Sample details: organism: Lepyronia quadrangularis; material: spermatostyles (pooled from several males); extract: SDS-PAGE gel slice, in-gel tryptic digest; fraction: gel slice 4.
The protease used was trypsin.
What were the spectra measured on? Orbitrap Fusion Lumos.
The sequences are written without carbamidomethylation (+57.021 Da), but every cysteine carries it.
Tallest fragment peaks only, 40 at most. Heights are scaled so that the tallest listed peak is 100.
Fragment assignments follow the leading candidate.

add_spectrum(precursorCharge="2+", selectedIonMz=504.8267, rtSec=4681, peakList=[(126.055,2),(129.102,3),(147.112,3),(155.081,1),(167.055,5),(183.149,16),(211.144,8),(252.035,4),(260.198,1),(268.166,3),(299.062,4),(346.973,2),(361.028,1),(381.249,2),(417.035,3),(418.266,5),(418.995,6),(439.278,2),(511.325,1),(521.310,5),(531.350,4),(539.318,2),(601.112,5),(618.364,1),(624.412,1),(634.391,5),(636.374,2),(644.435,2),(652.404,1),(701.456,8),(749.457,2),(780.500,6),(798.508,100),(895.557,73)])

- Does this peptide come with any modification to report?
  No, none.

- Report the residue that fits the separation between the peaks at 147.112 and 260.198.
  The gap comes to 113.086. The residue that fits is leucine or isoleucine (L/I), residue mass 113.084.

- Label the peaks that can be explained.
  y(8) = 798.508 | y(9) = 895.557 | a(2) = 183.149 | y(7) = 701.456 | b(2) = 211.144 | y(8)-H2O = 780.500 | y(5) = 531.350 | internal PGI = 268.166 | y(1) = 147.112 | y(1)-H2O = 129.102 | b(7) = 636.374 | b(8) = 749.457 | y(6) = 644.435 | y(9)-H2O++ = 439.278 | internal PGITGI = 539.318 | internal PG = 155.081 | b(7)-H2O = 618.364 | y(2) = 260.198

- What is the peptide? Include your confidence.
  * IPPGITGIIK, 99%

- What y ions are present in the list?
  y1, y2, y5, y6, y7, y8 and y9.